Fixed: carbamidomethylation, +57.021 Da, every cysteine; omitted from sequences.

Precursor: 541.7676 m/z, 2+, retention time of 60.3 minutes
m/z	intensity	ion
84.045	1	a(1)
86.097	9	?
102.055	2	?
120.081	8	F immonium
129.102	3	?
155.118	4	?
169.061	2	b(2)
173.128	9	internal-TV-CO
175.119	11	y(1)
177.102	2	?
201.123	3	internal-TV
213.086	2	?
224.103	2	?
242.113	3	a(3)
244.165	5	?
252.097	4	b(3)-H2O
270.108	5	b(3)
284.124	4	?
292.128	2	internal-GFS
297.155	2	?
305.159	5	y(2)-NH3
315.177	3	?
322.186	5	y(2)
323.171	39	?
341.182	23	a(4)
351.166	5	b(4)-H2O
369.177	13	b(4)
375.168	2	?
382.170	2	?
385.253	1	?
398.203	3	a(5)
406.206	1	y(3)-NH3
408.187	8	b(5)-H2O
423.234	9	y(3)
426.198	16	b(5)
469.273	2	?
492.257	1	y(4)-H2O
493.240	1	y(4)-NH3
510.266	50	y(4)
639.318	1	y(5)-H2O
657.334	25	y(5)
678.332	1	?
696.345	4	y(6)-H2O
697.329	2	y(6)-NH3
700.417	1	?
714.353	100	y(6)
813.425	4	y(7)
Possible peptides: {"[-17.0265]-QGTVGFSTFR": "very strong, 99%"}
PTMs: cyclisation to pyroglutamate on the N-terminus
Calculated mass: 1081.5193 Da
Bond coverage: 8 of 9
From protein: DUF7918 domain-containing protein (SMACR_03396, A0A8S8ZWK4)
Location: 124-133
Neutral mass: 1081.521 Da
Residues whose order the peaks leave open: Q1-G2

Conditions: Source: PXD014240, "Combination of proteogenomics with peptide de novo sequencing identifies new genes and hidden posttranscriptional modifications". Source organism: Sordaria macrospora. Recorded for this sample: strain: R19027 (wild type); genotype: wild type; genome: PRJNA391581; material: mycelium; time: 7 days; medium: BMM liquid medium; method: trypsin digestion, pH 8. Peptides were produced with trypsin as the protease.